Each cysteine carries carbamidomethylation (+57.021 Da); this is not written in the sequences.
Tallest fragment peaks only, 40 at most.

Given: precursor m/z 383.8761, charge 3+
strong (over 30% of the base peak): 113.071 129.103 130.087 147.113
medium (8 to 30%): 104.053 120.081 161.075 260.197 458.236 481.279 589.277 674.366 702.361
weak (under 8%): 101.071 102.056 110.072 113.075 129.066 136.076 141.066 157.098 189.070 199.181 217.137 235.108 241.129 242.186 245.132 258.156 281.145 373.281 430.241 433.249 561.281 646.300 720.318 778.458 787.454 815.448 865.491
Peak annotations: imm(E) 102.056; imm(M) 104.053; y1-H2O 129.103; y1-NH3 130.087; y1 147.113; a2 161.075; b2 189.070; y2-H2O 242.186; y2 260.197; y3 373.281; internal-TRAE 458.236; y8^2 481.279; b6 646.300
Ranking:
1. GMTRAEMILK [0.99]
Mods: none | Calculated monoisotopic mass: 1148.6046 Da | Mass error: +1.6 ppm | Matched intensity: 47% | Backbone bonds with an ion: 5 of 9 | Organism: Mus musculus | Measured neutral mass: 1148.606 Da

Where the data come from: Species sampled: Mus musculus. Experimental condition: fraction: SAX fraction pH 11. The proteins had been digested by trypsin. Fragmentation type: HCD.